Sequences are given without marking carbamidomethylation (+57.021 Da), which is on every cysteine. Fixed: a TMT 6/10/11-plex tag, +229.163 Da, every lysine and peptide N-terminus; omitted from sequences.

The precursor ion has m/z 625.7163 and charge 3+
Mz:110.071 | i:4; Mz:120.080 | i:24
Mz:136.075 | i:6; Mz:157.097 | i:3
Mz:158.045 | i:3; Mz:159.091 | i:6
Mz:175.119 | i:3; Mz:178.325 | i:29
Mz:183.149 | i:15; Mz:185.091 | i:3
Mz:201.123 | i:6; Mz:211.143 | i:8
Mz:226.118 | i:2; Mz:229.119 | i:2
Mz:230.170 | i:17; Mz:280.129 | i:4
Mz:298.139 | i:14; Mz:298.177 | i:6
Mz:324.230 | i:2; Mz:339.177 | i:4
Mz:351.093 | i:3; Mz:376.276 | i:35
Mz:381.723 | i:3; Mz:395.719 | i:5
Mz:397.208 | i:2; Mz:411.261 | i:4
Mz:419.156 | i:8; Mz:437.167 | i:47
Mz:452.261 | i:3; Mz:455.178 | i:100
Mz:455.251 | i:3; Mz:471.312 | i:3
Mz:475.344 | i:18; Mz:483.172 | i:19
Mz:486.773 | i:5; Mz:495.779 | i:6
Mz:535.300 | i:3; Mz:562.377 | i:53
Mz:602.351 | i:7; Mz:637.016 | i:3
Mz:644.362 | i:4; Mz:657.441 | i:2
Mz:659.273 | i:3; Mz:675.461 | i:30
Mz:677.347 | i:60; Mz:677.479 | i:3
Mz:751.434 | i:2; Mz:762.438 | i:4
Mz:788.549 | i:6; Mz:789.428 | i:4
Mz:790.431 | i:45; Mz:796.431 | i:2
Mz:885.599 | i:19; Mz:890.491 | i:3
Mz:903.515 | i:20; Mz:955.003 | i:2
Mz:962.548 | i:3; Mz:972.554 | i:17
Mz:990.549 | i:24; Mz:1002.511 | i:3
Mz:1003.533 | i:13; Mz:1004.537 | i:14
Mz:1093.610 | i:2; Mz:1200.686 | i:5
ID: FGQDIISPLLSVK (confidence 99%)
Modifications: only the fixed ones
Explained intensity: 53%
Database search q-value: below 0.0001
Source protein: Sec1 family domain-containing protein 1 (SCFD1, Q8WVM8)
Position in protein: 51-63
Organism: Homo sapiens
Order taken from the database: F1-D4
Ion assignments: {"120.08": "immonium F", "157.10": "SP-CO internal", "183.15": "PL-CO internal", "185.09": "SP internal", "201.12": "IS internal", "211.14": "PL internal", "229.12": "DI internal", "230.17": "cleaved tag", "298.18": "ISP internal", "324.23": "PLL internal", "376.28": "y1", "411.26": "IISP internal", "475.34": "y2", "562.38": "y3", "675.46": "y4", "677.35": "b4", "762.44": "a5", "788.55": "y5", "790.43": "b5", "885.60": "y6", "903.52": "b6", "962.55": "a7", "990.55": "b7", "1200.69": "b9"}

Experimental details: The material is from Homo sapiens. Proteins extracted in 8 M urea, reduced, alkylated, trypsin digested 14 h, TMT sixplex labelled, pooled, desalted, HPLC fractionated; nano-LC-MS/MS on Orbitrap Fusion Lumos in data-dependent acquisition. Conditions of this sample: material: cultured cells. The proteins underwent trypsin digestion. Run on Orbitrap Fusion Lumos, fragmented with HCD.